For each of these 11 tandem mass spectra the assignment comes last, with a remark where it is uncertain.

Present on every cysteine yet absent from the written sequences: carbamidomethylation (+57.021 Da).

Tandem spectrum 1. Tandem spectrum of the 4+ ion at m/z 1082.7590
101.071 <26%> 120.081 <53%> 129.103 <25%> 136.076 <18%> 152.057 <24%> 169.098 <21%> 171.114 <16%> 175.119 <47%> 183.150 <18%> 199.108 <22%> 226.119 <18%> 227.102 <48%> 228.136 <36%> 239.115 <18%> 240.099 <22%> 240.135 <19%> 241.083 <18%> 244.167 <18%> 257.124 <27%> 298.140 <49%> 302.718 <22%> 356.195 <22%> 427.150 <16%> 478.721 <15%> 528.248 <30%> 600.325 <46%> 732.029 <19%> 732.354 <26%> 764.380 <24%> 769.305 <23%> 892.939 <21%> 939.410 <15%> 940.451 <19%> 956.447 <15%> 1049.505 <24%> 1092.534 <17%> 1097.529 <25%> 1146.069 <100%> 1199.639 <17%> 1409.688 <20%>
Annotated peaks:
y1 +R: 175.119
y3++ +FE: 226.119
y10: 1199.639
y10++: 600.325
y15++: 892.939
y19++: 1097.529
y19+++: 732.029
y20++ +P: 1146.069
y20+++: 764.380
b9: 956.447
y25-H3PO4++: 1409.688
b2-H2O: 240.099
b2-NH3: 241.083
b4-NH3: 427.150
b7-NH3: 769.305
b9-NH3: 939.410
a1: 101.071
internal PA: 169.098
internal VA: 171.114
internal PT: 199.108
internal PE: 227.102
internal VQ: 228.136
internal QQ: 257.124
internal PEA: 298.140
internal VQQ: 356.195
Imm-F: 120.081
Best candidate: QEEGVNEVAVQQVPEAFT[+79.9663]PPPSQPTEEEPPMVRPAFER at M+2
Confidence: uncertain
Could also be: none close

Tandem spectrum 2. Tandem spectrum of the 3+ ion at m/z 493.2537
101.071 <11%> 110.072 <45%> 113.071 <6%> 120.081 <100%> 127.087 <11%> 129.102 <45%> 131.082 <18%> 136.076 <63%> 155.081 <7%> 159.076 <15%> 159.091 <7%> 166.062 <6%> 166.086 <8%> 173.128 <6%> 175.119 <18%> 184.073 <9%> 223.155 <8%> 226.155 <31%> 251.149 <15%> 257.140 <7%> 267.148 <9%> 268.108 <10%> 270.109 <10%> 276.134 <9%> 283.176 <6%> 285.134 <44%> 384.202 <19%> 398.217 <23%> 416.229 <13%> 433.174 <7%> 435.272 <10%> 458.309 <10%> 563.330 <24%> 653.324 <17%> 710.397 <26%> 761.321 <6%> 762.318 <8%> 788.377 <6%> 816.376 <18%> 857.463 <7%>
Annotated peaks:
y1 +F: 166.086
y3 +HL: 416.229
b2 +TG: 159.076
b7: 653.324
y3-H2O: 398.217
a2: 131.082
internal GP-CO: 127.087
internal GP: 155.081
internal HL-CO: 223.155
internal PK: 226.155
internal HL: 251.149
internal FH-CO: 257.140
internal PGD: 270.109
internal GPK: 283.176
internal FH: 285.134
internal VFH: 384.202
internal PGDY: 433.174
Imm-H: 110.072
Imm-F: 120.081
Imm-Y: 136.076
Best candidate: TGPKPGDYVFHLF
Confidence: probable
Could also be: none close

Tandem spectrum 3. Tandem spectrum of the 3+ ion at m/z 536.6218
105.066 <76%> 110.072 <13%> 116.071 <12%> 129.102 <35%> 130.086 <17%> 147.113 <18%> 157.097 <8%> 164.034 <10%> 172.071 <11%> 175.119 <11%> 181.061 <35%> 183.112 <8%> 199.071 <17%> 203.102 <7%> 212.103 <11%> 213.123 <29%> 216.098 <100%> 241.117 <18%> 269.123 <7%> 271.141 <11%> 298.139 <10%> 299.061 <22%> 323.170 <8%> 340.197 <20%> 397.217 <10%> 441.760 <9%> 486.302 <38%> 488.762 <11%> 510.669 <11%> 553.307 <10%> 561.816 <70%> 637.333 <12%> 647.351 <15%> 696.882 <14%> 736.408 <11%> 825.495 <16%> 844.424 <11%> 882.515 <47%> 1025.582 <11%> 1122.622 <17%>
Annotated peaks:
y1 +K: 147.113
y4 +PNK: 486.302
y7 +PNK: 825.495
y8 +G: 882.515
y8++: 441.760
y9 +E[+14.0157]: 1025.582
y10 +P: 1122.622
y10++: 561.816
y12++ +GN: 647.351
y13++ +V: 696.882
b2 +SQ: 216.098
y1-H2O: 129.102
y1-NH3: 130.086
y10-NH3++: 553.307
b2-NH3: 199.071
b3-NH3: 298.139
internal VG: 157.097
internal GN: 172.071
internal NP: 212.103
internal PE[+14.0157]-CO: 213.123
internal PE[+14.0157]: 241.117
internal GNP: 269.123
internal VGN: 271.141
internal PNK: 340.197
internal GPNK: 397.217
internal PE[+14.0157]GPNK: 637.333
Best candidate: SQVGNPE[+14.0157]GPNKPNKK
Confidence: probable
Could also be: none close

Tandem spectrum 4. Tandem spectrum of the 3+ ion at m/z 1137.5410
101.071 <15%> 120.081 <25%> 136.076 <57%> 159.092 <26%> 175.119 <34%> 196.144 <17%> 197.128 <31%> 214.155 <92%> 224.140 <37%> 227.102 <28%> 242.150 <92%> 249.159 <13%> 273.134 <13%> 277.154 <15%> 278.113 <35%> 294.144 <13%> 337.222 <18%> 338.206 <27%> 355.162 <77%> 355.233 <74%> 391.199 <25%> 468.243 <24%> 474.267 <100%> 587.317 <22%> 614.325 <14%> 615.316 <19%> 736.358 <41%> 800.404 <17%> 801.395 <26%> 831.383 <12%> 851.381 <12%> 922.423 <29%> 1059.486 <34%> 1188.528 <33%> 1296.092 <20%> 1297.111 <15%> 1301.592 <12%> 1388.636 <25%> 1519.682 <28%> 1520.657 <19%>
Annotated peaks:
y1 +R: 175.119
y4 +GIE: 474.267
y6 +FD: 736.358
y7 +D: 851.381
y8 +A: 922.423
y9 +H: 1059.486
y10 +E: 1188.528
y11 +I: 1301.592
y12 +S: 1388.636
y13 +M: 1519.682
y23++: 1296.092
b2 +QL: 242.150
b3 +I: 355.233
b2-H2O: 224.140
b3-H2O: 337.222
b3-NH3: 338.206
b5-H2O: 614.325
b5-NH3: 615.316
b6-H2O: 800.404
b6-NH3: 801.395
a1: 101.071
a2: 214.155
internal PE: 227.102
internal IY-CO: 249.159
internal IY: 277.154
internal YN: 278.113
internal PEQ: 355.162
internal IYN: 391.199
internal PEQL: 468.243
Imm-F: 120.081
Imm-Y: 136.076
Imm-W: 159.092
Best candidate: QLIYNWPEQLFTDAGIMSIEHADFDGIER at M+2
Confidence: probable
Could also be: none close

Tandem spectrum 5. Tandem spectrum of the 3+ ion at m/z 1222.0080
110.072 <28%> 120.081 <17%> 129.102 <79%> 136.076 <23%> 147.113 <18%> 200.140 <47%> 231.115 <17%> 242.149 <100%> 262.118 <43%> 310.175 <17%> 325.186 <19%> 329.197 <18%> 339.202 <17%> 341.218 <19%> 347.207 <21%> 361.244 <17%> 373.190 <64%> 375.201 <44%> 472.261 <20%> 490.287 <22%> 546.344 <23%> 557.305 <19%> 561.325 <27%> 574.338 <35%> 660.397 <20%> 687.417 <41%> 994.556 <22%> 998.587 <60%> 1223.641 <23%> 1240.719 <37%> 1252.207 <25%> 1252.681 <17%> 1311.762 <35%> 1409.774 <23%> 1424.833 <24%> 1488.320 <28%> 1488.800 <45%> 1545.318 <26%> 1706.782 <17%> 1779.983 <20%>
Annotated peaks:
y1 +K: 147.113
y3 +TL: 361.244
y4 +E: 490.287
y5 +A: 561.325
y6 +V: 660.397
y9 +PIQ: 998.587
y12 +GGK: 1240.719
y13 +A: 1311.762
y14 +L: 1424.833
y26++: 1252.207
y29++ +SEV: 1409.774
y31++ +SA: 1488.800
b2 +AK: 200.140
b3 +F: 347.207
b5 +NL: 574.338
b6 +L: 687.417
y1-H2O: 129.102
b3-H2O: 329.197
b5-NH3: 557.305
internal IQ: 242.149
internal FN: 262.118
internal PIQ: 339.202
internal NLL: 341.218
internal FNL: 375.201
Imm-H: 110.072
Imm-F: 120.081
Best candidate: AKFNLLSASEVSGTGLVHAGAN[+0.9840]LLAGGKPIQVAETLK at M+1
Confidence: probable
Could also be: none close

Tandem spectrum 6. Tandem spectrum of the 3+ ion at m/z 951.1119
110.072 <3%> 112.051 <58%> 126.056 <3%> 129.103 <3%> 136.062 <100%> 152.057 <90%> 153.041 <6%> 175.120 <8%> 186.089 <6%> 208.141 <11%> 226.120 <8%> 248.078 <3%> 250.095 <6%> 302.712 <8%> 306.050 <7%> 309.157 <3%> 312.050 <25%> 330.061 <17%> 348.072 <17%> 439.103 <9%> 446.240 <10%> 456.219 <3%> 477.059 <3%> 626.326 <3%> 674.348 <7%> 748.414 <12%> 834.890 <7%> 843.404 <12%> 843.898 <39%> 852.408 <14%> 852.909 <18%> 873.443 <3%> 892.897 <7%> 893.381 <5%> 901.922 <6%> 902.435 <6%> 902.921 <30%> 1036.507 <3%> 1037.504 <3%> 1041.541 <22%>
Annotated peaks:
y8: 674.348
y10 +AQ: 873.443
y12 +PA: 1041.541
b2 +GQ: 186.089
b5 +QAA: 456.219
b7 +AV: 626.326
y1-H2O: 129.103
Best candidate: GQQAAAVSASASASGSAT[+79.9663]PQPAAQGSGPTGAK at M+2
Confidence: outside chance
Could also be: GQQAAAVS[+79.9663]ASASASGSATPQPAAQGSGPTGAK at M+2 - outside chance
The site of the modification is ambiguous.

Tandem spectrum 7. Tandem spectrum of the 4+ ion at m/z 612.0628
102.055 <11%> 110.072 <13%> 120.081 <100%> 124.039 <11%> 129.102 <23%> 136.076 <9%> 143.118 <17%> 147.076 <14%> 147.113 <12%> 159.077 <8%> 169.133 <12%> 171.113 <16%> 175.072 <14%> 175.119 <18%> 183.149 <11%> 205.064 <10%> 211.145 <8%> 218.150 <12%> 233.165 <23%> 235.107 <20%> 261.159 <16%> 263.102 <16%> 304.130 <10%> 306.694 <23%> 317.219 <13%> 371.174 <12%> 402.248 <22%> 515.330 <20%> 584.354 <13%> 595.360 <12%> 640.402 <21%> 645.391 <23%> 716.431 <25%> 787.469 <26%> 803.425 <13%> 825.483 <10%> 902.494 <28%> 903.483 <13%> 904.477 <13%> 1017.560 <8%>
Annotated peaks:
y1 +R: 175.119
y3 +VQ: 402.248
y4 +L: 515.330
y5++ +P: 306.694
b2 +IF: 261.159
y5-NH3: 595.360
a2: 233.165
Imm-E: 102.055
Imm-F: 120.081
Best candidate: IFNPPKDDM[+15.9949]KDDITGEPLVQR at M+1
Confidence: favoured
Could also be: none close

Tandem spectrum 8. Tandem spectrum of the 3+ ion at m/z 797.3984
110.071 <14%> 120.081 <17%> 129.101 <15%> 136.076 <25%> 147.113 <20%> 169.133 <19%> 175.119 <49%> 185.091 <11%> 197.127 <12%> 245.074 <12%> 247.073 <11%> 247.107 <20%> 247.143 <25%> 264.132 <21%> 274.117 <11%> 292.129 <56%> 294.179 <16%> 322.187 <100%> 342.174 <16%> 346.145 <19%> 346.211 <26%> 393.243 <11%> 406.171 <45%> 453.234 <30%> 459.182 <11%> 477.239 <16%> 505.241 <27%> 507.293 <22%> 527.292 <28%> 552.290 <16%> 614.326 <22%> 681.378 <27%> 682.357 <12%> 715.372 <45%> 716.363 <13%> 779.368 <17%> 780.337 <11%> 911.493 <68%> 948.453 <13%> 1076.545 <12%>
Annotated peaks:
y1 +R: 175.119
y5: 527.292
y6 +S: 614.326
y7 +T: 715.372
y9 +PV: 911.493
b2 +QY: 292.129
y3-NH3: 342.174
b2-H2O: 274.117
b14-NH3++: 779.368
a2: 264.132
internal PV-CO: 169.133
internal SP: 185.091
internal PV: 197.127
Imm-H: 110.071
Imm-F: 120.081
Imm-Y: 136.076
Best candidate: QYTTPPHTFTTTTPVTSPAPSR at M+2
Confidence: probable
Could also be: none close

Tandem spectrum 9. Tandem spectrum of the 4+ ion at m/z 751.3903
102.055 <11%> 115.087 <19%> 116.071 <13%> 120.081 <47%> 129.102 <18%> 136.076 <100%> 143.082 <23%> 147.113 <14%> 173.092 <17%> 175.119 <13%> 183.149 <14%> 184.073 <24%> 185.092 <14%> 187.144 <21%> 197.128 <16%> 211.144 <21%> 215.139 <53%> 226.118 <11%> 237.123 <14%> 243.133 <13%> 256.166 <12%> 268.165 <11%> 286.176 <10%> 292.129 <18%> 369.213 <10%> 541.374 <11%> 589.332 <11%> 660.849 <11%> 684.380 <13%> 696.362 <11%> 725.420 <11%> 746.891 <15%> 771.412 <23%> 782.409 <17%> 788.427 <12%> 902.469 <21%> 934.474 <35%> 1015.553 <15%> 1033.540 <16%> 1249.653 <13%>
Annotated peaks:
y1 +K: 147.113
y5: 589.332
y7 +AQ: 788.427
y8 +N: 902.469
y9 +L: 1015.553
y11 +SF: 1249.653
y12++ +A: 660.849
y13++ +A: 696.362
y14++ +T: 746.891
y15++ +A: 782.409
b2 +AA: 143.082
b3 +L: 256.166
y1-H2O: 129.102
b8-H2O: 725.420
a2: 115.087
internal TA: 173.092
internal LT-CO: 187.144
internal LT-H2O: 197.128
internal LT: 215.139
internal ALT-H2O: 268.165
internal ALT: 286.176
Imm-E: 102.055
Imm-F: 120.081
Imm-Y: 136.076
Best candidate: AALTTALTISTETYATAASFLNAQKENAK at M+2
Confidence: probable
Could also be: none close

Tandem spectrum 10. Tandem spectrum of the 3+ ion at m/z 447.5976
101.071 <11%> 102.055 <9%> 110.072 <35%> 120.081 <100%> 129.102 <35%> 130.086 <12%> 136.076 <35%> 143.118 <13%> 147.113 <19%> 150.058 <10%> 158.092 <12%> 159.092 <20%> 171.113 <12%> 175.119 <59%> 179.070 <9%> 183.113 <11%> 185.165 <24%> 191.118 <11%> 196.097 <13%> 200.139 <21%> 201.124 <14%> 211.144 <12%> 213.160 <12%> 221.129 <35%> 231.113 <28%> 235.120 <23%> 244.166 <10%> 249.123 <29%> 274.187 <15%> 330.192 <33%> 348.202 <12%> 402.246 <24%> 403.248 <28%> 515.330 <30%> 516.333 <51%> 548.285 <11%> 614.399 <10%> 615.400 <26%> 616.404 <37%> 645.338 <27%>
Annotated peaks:
y1 +K: 147.113
y2 +P: 244.166
y1-H2O: 129.102
y1-NH3: 130.086
a2: 200.139
Imm-E: 102.055
Best candidate: NLVAEVSIKE[+14.0157]PK
Confidence: outside chance
Could also be: NLVAE[+14.0157]VSIKEPK - outside chance; SLSRKSFAFLGK - outside chance

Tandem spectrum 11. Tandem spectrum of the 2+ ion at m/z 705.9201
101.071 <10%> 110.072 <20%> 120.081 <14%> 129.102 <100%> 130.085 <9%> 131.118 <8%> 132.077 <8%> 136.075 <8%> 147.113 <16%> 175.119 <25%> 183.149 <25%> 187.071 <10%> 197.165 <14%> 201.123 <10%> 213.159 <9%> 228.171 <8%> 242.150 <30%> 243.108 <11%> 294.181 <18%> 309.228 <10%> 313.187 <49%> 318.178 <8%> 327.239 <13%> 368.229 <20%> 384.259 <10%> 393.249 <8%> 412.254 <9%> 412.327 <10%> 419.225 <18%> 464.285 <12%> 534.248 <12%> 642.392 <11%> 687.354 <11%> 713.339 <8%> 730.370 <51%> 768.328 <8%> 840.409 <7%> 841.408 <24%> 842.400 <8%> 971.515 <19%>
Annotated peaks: none made
Best candidate: no confident match

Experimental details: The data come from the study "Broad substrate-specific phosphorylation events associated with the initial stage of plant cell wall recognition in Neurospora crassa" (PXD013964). The sample analysed here came from Neurospora crassa. The proteins had been digested by trypsin. MS used: Q Exactive.